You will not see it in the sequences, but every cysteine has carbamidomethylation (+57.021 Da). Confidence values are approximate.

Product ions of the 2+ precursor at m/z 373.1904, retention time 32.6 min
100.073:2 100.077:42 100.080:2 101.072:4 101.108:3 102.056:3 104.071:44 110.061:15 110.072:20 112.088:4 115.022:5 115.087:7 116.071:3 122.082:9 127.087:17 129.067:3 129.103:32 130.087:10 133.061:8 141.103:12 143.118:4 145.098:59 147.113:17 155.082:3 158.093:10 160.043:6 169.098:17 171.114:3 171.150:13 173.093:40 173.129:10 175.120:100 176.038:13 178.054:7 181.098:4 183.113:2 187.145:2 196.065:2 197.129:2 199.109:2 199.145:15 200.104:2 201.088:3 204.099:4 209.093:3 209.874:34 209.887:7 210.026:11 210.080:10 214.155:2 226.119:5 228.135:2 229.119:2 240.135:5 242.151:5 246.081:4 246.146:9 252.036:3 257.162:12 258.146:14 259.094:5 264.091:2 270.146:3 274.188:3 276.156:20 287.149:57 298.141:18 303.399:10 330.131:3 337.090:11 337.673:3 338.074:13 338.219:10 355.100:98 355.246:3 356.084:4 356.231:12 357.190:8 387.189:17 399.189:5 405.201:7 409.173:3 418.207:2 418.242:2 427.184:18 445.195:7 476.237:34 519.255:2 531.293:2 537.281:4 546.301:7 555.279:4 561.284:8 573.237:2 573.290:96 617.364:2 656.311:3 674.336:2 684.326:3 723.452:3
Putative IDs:
- ATPAEEK - 99%
Calculated mass: 744.3654 Da | Share of listed intensity explained: 38% | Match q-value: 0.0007 | Observed mass: 744.366 Da | Order not shown by the fragments: none
Annotation:
- Imm-K, 101.108
- Imm-E, 102.056
- y1-H2O, 129.103
- y1-NH3, 130.087
- a2, 145.098
- y1, 147.113
- b2-H2O, 155.082
- b2, 173.093
- a3, 242.151
- y2-H2O, 258.146
- b3, 270.146
- y2, 276.156
- y5++, 287.149
- internal PAE, 298.141
- internal AEE, 330.131
- y6++, 337.673
- y3-H2O, 387.189
- internal TPAE, 399.189
- y3, 405.201
- internal PAEE, 427.184
- y4, 476.237
- y5-H2O, 555.279
- y5, 573.290
- y6, 674.336

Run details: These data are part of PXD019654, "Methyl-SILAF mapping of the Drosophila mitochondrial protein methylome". Source organism: Drosophila melanogaster. Proteins were proteolysed with trypsin. Frag. method: HCD.